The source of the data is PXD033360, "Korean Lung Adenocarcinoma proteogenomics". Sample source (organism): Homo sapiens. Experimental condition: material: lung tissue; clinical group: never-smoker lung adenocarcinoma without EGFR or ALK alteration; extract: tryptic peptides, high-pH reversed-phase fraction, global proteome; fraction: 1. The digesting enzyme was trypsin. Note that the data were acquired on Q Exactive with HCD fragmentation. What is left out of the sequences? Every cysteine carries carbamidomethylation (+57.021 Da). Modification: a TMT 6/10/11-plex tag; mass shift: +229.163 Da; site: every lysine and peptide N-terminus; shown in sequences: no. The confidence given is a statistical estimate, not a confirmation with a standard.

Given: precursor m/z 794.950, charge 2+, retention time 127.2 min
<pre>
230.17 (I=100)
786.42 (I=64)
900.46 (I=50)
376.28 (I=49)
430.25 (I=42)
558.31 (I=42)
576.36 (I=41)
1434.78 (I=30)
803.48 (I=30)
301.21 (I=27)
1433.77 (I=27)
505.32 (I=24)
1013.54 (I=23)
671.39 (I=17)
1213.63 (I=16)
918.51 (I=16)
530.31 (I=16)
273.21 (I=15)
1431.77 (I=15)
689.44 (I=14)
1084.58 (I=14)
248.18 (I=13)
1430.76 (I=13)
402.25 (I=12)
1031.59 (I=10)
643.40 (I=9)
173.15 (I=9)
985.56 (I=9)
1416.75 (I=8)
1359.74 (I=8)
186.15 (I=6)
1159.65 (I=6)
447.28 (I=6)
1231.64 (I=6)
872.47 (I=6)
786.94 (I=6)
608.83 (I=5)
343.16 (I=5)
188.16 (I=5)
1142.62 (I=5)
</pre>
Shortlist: {"AEQLDNIAEK": "99%"}
Mods: only the fixed ones | Formula: C63[13C]8H119N15[15N]2O23 | Calculated mass: 1587.8874 Da | Share of listed intensity explained: 81% | Bond coverage: 9 of 9 | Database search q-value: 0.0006 | Taxon: Homo sapiens | Peptide ends: one end was not made by the enzyme | Residues whose order the peaks leave open: none
Peak annotations:
<pre>
230.17 (I=100) "cleaved tag"
786.42 (I=64) "b5"
900.46 (I=50) "b6"
376.28 (I=49) "y1"
430.25 (I=42) "b2"
558.31 (I=42) "b3"
576.36 (I=41) "y3"
1434.78 (I=30) "none"
803.48 (I=30) "y5"
301.21 (I=27) "b1"
1433.77 (I=27) "none"
505.32 (I=24) "y2"
1013.54 (I=23) "b7"
671.39 (I=17) "b4"
1213.63 (I=16) "b9"
918.51 (I=16) "y6"
530.31 (I=16) "a3"
273.21 (I=15) "a1"
1431.77 (I=15) "none"
689.44 (I=14) "y4"
1084.58 (I=14) "b8"
248.18 (I=13) "none"
1430.76 (I=13) "none"
402.25 (I=12) "a2"
1031.59 (I=10) "y7"
643.40 (I=9) "a4"
173.15 (I=9) "none"
985.56 (I=9) "a7"
1416.75 (I=8) "none"
1359.74 (I=8) "none"
186.15 (I=6) "none"
1159.65 (I=6) "y8"
447.28 (I=6) "none"
1231.64 (I=6) "none"
872.47 (I=6) "a6"
786.94 (I=6) "none"
608.83 (I=5) "none"
343.16 (I=5) "internal LDN"
188.16 (I=5) "none"
1142.62 (I=5) "y8-17"
</pre>